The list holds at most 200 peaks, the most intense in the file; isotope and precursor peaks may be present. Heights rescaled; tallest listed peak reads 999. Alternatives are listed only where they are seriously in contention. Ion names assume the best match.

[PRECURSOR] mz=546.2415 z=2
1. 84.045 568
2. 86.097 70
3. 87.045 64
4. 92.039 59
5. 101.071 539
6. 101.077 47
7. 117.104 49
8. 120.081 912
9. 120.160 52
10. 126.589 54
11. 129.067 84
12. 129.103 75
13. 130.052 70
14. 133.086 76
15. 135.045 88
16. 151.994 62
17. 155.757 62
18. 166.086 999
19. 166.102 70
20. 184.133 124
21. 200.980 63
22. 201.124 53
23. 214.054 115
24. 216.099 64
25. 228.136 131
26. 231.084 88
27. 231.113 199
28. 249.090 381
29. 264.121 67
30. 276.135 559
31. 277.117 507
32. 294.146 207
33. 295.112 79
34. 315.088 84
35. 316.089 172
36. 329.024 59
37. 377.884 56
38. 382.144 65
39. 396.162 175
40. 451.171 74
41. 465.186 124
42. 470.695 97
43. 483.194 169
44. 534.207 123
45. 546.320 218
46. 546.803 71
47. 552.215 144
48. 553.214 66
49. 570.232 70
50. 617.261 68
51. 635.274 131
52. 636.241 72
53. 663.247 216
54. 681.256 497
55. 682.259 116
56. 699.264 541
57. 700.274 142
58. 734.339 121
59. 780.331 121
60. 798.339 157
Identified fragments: 166.086 y1 +F, 294.146 y2 +Q, 249.090 b2 +TM[Oxidation], 396.162 b3 +F, 483.194 b4 +S, 570.232 b5 +S, 699.264 b6 +E, 798.339 b7 +V, 276.135 y2-H2O, 277.117 y2-NH3, 231.084 b2-H2O, 465.186 b4-H2O, 552.215 b5-H2O, 635.274 b6-CH4SO, 681.256 b6-H2O, 734.339 b7-CH4SO, 780.331 b7-H2O, 228.136 int. VQ, 295.112 int. M[Oxidation]F, 382.144 int. M[Oxidation]FS, 84.045 E-H2O immonium, 101.071 Q immonium, 120.081 F immonium, 553.214 b5-H2O isotope, 682.259 b6-H2O isotope, 700.274 b6 isotope
Best match: TM[Oxidation]FSSEVQF, probability 99%
PTMs: oxidation on M2
Formula: C48H70N10O17S
Error: +4.0 ppm
Explained intensity: 72%
Bond coverage: 7 of 8
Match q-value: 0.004
Protein: ATP-citrate synthase (ACLY, P53396)
Protein positions: 750-758
Species: Homo sapiens
Measured neutral mass: 1090.468 Da
Order taken from the database: T1-M2

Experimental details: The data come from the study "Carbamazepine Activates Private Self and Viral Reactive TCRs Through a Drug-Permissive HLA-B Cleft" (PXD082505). The sample derives from Homo sapiens. Experimental condition: strain: 721.221 B-lymphoblastoid cell line (monoallelic HLA); material: cells; genotype: HLA-B*15:02; treatment: no drug; extract: HLA class I-bound peptides (W6/32 immunoprecipitation, acid elution). Undigested sample; no protease applied. Spectra were recorded on Orbitrap Fusion using HCD fragmentation.